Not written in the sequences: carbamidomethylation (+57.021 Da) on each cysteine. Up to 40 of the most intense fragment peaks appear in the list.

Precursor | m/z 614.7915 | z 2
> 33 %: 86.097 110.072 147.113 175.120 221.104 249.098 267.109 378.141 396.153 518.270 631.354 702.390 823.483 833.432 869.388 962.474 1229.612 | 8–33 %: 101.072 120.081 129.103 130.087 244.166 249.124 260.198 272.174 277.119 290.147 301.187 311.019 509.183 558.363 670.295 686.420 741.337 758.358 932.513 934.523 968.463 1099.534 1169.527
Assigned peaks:
  86.097 imm(L/I)
  110.072 imm(H)
  175.120 y1
  249.098 b2-H2O
  267.109 b2
  378.141 b3-H2O
  396.153 b3
  509.183 b4-H2O
  518.270 y5
  631.354 y6
  702.390 y7
  833.432 y8
  869.388 b8
  962.474 y9
  1099.534 y10
Best match: EHEMALASNAR
Reliability: 99%
Modifications: none
Chemical formula: C49H81N17O18S
Calculated mass: 1227.5666 Da
Precursor error: +1.5 ppm
Intensity explained: 55%
Backbone bonds with an ion: 8 of 10
Precursor neutral mass: 1227.568 Da
Residues whose order the peaks leave open: A7-S8, N9-A10

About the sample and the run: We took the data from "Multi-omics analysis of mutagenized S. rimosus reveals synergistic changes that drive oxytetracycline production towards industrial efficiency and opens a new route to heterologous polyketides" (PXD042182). Organism(s): Streptomyces rimosus subsp. rimosus. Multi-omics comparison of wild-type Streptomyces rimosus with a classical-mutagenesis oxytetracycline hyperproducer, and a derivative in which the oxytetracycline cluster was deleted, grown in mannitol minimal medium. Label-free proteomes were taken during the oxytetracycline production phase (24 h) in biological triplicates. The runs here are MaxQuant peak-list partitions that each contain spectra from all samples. Recorded for this sample: material: cells. The sample was digested using trypsin. The mass spectrometer was Q Exactive HF. Where isotope peaks gave a fragment's charge, it was converted to its singly charged m/z.